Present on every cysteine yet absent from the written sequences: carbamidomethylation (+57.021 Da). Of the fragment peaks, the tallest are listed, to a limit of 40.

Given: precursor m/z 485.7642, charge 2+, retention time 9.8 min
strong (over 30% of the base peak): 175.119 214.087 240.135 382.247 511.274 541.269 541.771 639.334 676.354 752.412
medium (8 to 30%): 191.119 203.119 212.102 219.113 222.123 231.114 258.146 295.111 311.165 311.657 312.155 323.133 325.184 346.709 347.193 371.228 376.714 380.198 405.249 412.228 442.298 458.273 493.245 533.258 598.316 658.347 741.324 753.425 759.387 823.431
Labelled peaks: 175.119 y1 +R; 511.274 y4 +HQA; 639.334 y5 +Q; 752.412 y6 +L; 376.714 y6 2+; 412.228 y7 2+ +A; 219.113 b2 +FA; 311.657 y5-NH3 2+; 191.119 a2
First choice: FALQHQAR
Match confidence: confident
Modifications: none
Precursor mass error: -0.6 ppm
Bonds covered: 5 of 7
Source protein: NADH dehydrogenase [ubiquinone] flavoprotein 1, mitochondrial (NDUFV1, M3XY56)
Location: 453-460

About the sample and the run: The material is from Mustela nigripes. Conditions of this sample: material: semen (pooled by diet group); method: C18 nanoLC 60 min, Orbitrap Exploris 480, data-dependent acquisition. The enzyme used for digestion was trypsin.